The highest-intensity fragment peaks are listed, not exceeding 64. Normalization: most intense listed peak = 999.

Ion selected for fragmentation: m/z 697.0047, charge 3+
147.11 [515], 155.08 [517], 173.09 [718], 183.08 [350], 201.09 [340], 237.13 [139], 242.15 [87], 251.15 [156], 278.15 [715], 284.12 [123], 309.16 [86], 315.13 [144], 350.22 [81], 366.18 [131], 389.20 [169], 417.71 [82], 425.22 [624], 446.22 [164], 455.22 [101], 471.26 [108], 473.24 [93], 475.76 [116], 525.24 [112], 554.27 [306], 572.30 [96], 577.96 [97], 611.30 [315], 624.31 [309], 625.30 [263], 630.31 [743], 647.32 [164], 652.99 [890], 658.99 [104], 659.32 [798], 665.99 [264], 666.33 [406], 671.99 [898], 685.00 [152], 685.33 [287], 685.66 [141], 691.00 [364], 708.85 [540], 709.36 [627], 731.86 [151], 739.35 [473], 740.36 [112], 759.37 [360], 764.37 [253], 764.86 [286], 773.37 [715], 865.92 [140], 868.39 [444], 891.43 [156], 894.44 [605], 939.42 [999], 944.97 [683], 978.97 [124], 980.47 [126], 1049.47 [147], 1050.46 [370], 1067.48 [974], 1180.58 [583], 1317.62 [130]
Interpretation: EATK[GG]EVHIQAENAEFMK, very high
Modifications: a diglycine remnant of ubiquitin on K4 | Formula: C89H141N25O31S | Calculated mass: 2087.9946 Da | Precursor error: -1.1 ppm | Intensity explained: 72% | Backbone bonds with an ion: 16 of 16 | Observed mass: 2087.992 Da | Order taken from the database: none
Interpreted peaks:
147.11 [515] (y(1)), 155.08 [517] (?), 173.09 [718] (a(2)), 183.08 [350] (b(2)-H2O), 201.09 [340] (b(2)), 237.13 [139] (int(VH)), 242.15 [87] (int(IQ)), 251.15 [156] (int(HI)), 278.15 [715] (y(2)), 284.12 [123] (b(3)-H2O), 309.16 [86] (?), 315.13 [144] (int(AEN)), 350.22 [81] (int(VHI)), 366.18 [131] (int(EVH)), 389.20 [169] (?), 417.71 [82] (?), 425.22 [624] (y(3)), 446.22 [164] (b(7)-H2O^2), 455.22 [101] (b(7)^2), 471.26 [108] (int(K[GG]EV)), 473.24 [93] (int(TK[GG]E)), 475.76 [116] (?), 525.24 [112] (y(9)-H2O^2), 554.27 [306] (y(4)), 572.30 [96] (?), 577.96 [97] (?), 611.30 [315] (b(10)^2), 624.31 [309] (?), 625.30 [263] (y(5)), 630.31 [743] (y(15)^3), 647.32 [164] (?), 652.99 [890] (?), 658.99 [104] (?), 659.32 [798] (y(11)^2), 665.99 [264] (?), 666.33 [406] (?), 671.99 [898] (?), 685.00 [152] (?), 685.33 [287] (?), 685.66 [141] (?), 691.00 [364] (p-H2O^3), 708.85 [540] (y(12)^2), 709.36 [627] (?), 731.86 [151] (?), 739.35 [473] (y(6)), 740.36 [112] (?), 759.37 [360] (b(13)-H2O^2), 764.37 [253] (y(13)-H2O^2), 764.86 [286] (y(13)-NH3^2), 773.37 [715] (y(13)^2), 865.92 [140] (?), 868.39 [444] (y(7)), 891.43 [156] (b(7)-H2O), 894.44 [605] (y(14)^2), 939.42 [999] (y(8)), 944.97 [683] (y(15)^2), 978.97 [124] (?), 980.47 [126] (y(16)^2), 1049.47 [147] (y(9)-H2O), 1050.46 [370] (y(9)-NH3), 1067.48 [974] (y(9)), 1180.58 [583] (y(10)), 1317.62 [130] (y(11))

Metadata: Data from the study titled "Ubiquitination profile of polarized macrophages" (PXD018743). Species sampled: Mus musculus. Sample conditions: material: macrophages; treatment: vehicle (PBS); extract: K-ε-GG ubiquitin remnant peptide enrichment. The digestion used trypsin. Acquisition: HCD on Q Exactive.